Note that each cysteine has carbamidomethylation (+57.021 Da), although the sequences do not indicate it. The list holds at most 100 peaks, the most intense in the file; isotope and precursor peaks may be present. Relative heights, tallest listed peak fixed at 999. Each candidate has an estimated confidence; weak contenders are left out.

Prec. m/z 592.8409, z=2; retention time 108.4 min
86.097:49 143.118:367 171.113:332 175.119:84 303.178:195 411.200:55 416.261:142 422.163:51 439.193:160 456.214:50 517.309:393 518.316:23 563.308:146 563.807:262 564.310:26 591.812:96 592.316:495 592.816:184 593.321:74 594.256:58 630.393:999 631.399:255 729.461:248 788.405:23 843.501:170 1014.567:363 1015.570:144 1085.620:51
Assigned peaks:
86.097  imm. L/I
143.118  a2
171.113  b2
175.119  y1
303.178  y3
416.261  y4
439.193  b5-17
517.309  y5
518.316  y5 13C
630.393  y6
631.399  y6 13C
729.461  y7
843.501  y8
1014.567  y10
1015.570  y10 13C
First choice: VAGNNVLTLGAR
Certainty: 0.99
Could also be: none found
PTMs: none
Chemical formula: C50H89N17O16
Calculated monoisotopic mass: 1183.6673 Da
Intensity explained: 71%
Cleavages seen: 8 of 11
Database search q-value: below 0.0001
Taxon: Pseudomonas putida
Precursor neutral mass: 1183.667 Da
Stretches of unproven order: V1-A2, G3-N4, G10-A11

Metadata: This sample is of Pseudomonas putida KT2440 origin. The sample: strain: PaW85 (KT2440 isogenic); material: whole cells; genotype: truA deletion; medium: M9 glucose + casamino acids; time: mid-log phase. Protease: trypsin. Note that the instrument was LTQ Orbitrap XL.